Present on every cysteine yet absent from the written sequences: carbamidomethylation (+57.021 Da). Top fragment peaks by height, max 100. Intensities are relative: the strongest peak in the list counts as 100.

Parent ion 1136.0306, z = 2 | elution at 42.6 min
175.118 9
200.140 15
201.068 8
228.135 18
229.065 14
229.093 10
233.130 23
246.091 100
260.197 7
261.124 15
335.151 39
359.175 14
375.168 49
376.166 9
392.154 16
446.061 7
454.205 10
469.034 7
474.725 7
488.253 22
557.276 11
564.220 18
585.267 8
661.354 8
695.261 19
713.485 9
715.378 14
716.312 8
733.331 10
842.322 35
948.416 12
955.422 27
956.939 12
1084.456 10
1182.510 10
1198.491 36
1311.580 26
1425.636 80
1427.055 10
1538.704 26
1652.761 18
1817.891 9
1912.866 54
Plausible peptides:
* MNIPYNINLNEIFMNDCR (99%)
Molecular formula: C97H151N27O30S3
Intensity explained: 83%
Cleavages seen: 14 of 17
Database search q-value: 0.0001
Fragment ions: {"y1": 175.118, "internal-NI-CO": 200.140, "internal-NI": 228.135, "b2-NH3": 229.065, "internal-PY-CO": 233.130, "b2": 246.091, "internal-PY": 261.124, "y2": 335.151, "b3": 359.175, "internal-PYN": 375.168, "internal-NIPY": 488.253, "y4": 564.220, "y5": 695.261, "internal-PYNINL": 715.378, "b6-NH3": 716.312, "b6": 733.331, "y6": 842.322, "y15-NH3^2": 948.416, "y7": 955.422, "y15^2": 956.939, "y8": 1084.456, "y9": 1198.491, "y10": 1311.580, "y11": 1425.636, "y12": 1538.704, "y13": 1652.761, "y15": 1912.866}

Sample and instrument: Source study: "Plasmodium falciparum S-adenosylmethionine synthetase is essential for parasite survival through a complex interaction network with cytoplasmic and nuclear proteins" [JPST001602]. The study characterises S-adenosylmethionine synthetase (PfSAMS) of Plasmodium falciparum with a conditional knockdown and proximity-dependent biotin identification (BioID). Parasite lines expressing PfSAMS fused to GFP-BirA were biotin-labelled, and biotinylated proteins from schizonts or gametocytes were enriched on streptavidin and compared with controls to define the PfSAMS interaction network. Sample details: organism: Plasmodium falciparum; strain: NF54; extract: streptavidin pull-down of biotinylated proteins; method: nanoLC-MS/MS Orbitrap Exploris 480 DDA positive mode. Proteolytic enzyme: trypsin. The fragmentation method was HCD.